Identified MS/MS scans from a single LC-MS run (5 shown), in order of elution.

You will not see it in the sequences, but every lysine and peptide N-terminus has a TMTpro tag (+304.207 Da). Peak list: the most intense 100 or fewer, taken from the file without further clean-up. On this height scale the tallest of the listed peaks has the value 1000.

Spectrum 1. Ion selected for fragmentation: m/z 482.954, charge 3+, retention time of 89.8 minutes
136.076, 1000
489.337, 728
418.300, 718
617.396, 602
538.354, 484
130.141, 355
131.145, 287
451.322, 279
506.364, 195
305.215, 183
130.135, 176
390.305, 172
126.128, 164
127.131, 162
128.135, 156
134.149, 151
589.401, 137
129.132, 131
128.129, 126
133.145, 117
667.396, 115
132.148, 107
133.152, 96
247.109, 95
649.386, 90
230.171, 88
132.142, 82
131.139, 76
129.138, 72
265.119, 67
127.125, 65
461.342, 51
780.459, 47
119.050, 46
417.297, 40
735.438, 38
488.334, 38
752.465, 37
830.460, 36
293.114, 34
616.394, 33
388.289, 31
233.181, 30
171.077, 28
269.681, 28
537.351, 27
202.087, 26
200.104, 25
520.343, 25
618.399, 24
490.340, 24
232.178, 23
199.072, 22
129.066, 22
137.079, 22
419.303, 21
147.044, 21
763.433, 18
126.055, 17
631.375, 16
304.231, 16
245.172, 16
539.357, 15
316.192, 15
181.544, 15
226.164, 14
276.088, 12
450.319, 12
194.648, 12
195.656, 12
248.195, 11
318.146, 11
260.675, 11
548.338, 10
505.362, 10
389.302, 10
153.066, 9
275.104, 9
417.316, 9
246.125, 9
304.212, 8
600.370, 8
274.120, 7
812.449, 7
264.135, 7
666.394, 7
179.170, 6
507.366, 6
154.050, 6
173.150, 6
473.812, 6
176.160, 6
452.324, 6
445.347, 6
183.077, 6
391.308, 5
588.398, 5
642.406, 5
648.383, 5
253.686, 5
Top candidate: LAQYESK [firm, 99%]
Monoisotopic mass: 1445.8375 Da | Share of listed intensity explained: 87% | Observed mass: 1445.840 Da
Assigned peaks: 136.076 = immonium Y; 489.337 = b2; 418.300 = b1; 617.396 = b3; 538.354 = y2; 130.141 = reporter ion; 131.145 = reporter ion; 451.322 = y1; 305.215 = cleaved tag; 130.135 = reporter ion; 390.305 = a1; 126.128 = reporter ion; 127.131 = reporter ion; 128.135 = reporter ion; 134.149 = reporter ion; 589.401 = a3; 129.132 = reporter ion; 128.129 = reporter ion; 133.145 = reporter ion; 667.396 = y3; 132.148 = reporter ion; 133.152 = reporter ion; 649.386 = y3-H2O; 132.142 = reporter ion; 131.139 = reporter ion; 129.138 = reporter ion; 265.119 = int(YE-CO); 127.125 = reporter ion; 461.342 = a2; 780.459 = b4; 752.465 = a4; 830.460 = y4; 293.114 = int(YE); 269.681 = y2 2+; 200.104 = int(AQ); 520.343 = y2-H2O; 618.399 = b3 iso1; 490.340 = b2 iso1; 137.079 = immonium Y iso1; 419.303 = b1 iso1; 763.433 = b4-NH3; 539.357 = y2 iso1; 226.164 = y1 2+; 260.675 = y2-H2O 2+; 275.104 = int(YE-H2O); 600.370 = b3-NH3; 812.449 = y4-H2O; 452.324 = y1 iso1; 391.308 = a1 iso1

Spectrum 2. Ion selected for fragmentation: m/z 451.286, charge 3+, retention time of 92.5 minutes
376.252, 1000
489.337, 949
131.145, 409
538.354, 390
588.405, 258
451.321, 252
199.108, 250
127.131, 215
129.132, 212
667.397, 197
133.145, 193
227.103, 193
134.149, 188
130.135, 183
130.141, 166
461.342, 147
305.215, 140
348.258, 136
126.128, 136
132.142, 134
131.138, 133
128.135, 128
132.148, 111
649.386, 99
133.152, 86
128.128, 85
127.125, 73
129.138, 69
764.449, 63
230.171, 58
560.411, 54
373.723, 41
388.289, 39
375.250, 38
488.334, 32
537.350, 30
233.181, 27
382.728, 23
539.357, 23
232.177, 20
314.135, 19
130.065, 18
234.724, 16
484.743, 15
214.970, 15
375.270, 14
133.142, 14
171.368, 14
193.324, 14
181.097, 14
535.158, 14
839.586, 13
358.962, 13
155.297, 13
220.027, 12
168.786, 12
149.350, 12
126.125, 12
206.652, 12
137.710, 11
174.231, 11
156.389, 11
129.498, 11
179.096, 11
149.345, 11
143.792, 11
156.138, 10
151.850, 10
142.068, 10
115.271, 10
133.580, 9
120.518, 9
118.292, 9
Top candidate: AIVPESK [good, 95%]
Monoisotopic mass: 1350.8368 Da | Share of listed intensity explained: 88% | Observed mass: 1350.836 Da
Assigned peaks: 376.252 = b1; 489.337 = b2; 131.145 = reporter ion; 538.354 = y2; 588.405 = b3; 199.108 = int(PE-CO); 127.131 = reporter ion; 129.132 = reporter ion; 667.397 = y3; 133.145 = reporter ion; 227.103 = int(PE); 134.149 = reporter ion; 130.135 = reporter ion; 130.141 = reporter ion; 461.342 = a2; 305.215 = cleaved tag; 348.258 = a1; 126.128 = reporter ion; 132.142 = reporter ion; 131.138 = reporter ion; 128.135 = reporter ion; 132.148 = reporter ion; 649.386 = y3-H2O; 133.152 = reporter ion; 128.128 = reporter ion; 127.125 = reporter ion; 129.138 = reporter ion; 764.449 = y4; 560.411 = a3; 373.723 = y4-H2O 2+; 382.728 = y4 2+; 539.357 = y2 iso1; 314.135 = int(PES); 133.142 = reporter ion; 126.125 = reporter ion

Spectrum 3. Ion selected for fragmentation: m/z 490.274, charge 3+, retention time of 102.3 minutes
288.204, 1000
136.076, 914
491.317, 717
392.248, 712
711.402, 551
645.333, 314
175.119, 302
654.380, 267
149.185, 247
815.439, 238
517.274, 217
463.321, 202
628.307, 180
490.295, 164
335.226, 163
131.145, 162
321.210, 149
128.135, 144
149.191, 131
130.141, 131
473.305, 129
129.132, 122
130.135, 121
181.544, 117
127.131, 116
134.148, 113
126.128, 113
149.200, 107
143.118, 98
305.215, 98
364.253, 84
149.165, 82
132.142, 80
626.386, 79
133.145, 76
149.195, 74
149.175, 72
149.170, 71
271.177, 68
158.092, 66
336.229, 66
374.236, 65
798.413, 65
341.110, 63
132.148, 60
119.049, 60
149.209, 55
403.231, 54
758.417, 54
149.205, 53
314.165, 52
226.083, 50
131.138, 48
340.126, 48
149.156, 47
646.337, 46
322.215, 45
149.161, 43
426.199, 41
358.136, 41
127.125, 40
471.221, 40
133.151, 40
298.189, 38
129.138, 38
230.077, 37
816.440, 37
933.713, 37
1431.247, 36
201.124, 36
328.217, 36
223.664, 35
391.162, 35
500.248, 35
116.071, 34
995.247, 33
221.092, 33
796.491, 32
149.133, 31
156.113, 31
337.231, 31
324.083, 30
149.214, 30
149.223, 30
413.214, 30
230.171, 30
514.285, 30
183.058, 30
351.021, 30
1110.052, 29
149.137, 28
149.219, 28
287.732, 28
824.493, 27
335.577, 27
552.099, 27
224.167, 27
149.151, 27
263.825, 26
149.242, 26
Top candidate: SVYGLQNDIR [firm, 99%]
Monoisotopic mass: 1467.8006 Da | Share of listed intensity explained: 67% | Observed mass: 1467.800 Da
Assigned peaks: 288.204 = y2; 136.076 = immonium Y; 392.248 = b1; 711.402 = b4; 645.333 = y5; 175.119 = y1; 654.380 = b3; 815.439 = y7; 517.274 = y4; 463.321 = a2; 628.307 = y5-NH3; 131.145 = reporter ion; 128.135 = reporter ion; 130.141 = reporter ion; 473.305 = b2-H2O; 129.132 = reporter ion; 130.135 = reporter ion; 127.131 = reporter ion; 134.148 = reporter ion; 126.128 = reporter ion; 305.215 = cleaved tag; 364.253 = a1; 132.142 = reporter ion; 626.386 = a3; 133.145 = reporter ion; 271.177 = y2-NH3; 158.092 = y1-NH3; 798.413 = y7-NH3; 132.148 = reporter ion; 403.231 = y3; 758.417 = y6; 314.165 = y5-H2O 2+; 131.138 = reporter ion; 646.337 = y5 iso1; 358.136 = int(QND); 127.125 = reporter ion; 471.221 = int(LQND); 133.151 = reporter ion; 129.138 = reporter ion; 230.077 = int(ND); 816.440 = y7 iso1; 500.248 = y4-NH3; 221.092 = int(YG); 796.491 = a5; 413.214 = int(GLQN); 824.493 = b5

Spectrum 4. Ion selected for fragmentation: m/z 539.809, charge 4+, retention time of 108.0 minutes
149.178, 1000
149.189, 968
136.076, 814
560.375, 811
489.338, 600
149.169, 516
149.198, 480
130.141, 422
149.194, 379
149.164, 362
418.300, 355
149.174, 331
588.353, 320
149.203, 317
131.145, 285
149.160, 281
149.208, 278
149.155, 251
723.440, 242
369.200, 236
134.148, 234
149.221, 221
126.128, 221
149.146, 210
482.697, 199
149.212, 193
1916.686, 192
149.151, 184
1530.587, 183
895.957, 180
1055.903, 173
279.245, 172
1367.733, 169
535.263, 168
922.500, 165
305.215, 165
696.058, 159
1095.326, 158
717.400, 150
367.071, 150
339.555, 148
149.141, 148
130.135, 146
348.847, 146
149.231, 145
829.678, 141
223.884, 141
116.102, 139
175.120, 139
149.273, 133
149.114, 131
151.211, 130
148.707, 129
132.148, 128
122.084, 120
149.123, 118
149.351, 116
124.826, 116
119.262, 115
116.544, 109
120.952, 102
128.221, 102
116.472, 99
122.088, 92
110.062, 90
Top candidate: IAAYEEGGKFIGHR [firm, 99%]
Monoisotopic mass: 2155.2035 Da | Share of listed intensity explained: 33% | Observed mass: 2155.207 Da
Assigned peaks: 136.076 = immonium Y; 560.375 = b3; 489.338 = b2; 130.141 = reporter ion; 418.300 = b1; 588.353 = y8 2+; 131.145 = reporter ion; 723.440 = b4; 369.200 = y3; 134.148 = reporter ion; 126.128 = reporter ion; 305.215 = cleaved tag; 717.400 = y10 2+; 130.135 = reporter ion; 175.120 = y1; 132.148 = reporter ion

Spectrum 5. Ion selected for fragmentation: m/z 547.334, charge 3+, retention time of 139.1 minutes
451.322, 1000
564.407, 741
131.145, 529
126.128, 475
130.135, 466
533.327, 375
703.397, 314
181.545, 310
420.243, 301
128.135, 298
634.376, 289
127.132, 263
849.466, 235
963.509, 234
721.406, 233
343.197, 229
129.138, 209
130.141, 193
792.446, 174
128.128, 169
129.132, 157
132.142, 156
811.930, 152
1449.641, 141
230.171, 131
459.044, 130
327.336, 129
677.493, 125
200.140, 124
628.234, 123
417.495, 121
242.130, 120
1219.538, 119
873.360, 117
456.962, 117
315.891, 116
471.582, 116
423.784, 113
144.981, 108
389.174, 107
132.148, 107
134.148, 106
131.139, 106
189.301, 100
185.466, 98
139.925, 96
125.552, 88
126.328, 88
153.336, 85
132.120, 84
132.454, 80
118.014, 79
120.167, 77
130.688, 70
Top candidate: DLTSAGNLLK [firm, 99%]
Monoisotopic mass: 1638.9802 Da | Share of listed intensity explained: 67% | Observed mass: 1638.980 Da
Assigned peaks: 451.322 = y1; 564.407 = y2; 131.145 = reporter ion; 126.128 = reporter ion; 130.135 = reporter ion; 533.327 = b2; 703.397 = b4-H2O; 420.243 = b1; 128.135 = reporter ion; 634.376 = b3; 127.132 = reporter ion; 849.466 = b6; 963.509 = b7; 721.406 = b4; 129.138 = reporter ion; 130.141 = reporter ion; 792.446 = b5; 128.128 = reporter ion; 129.132 = reporter ion; 132.142 = reporter ion; 677.493 = y3; 132.148 = reporter ion; 134.148 = reporter ion; 131.139 = reporter ion

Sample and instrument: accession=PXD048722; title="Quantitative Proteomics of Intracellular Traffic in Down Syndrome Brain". The sample material stems from Mus musculus. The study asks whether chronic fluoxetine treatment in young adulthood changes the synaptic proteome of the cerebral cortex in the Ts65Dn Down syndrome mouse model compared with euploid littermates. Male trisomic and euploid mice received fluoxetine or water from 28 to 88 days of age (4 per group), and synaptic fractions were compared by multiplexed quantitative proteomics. Conditions of this sample: strain: Ts65Dn x B6C3F1 offspring; material: cerebral cortex synaptic fraction; extract: Triton-insoluble synaptic fraction. Proteins were proteolysed with trypsin. MS used: Orbitrap Fusion.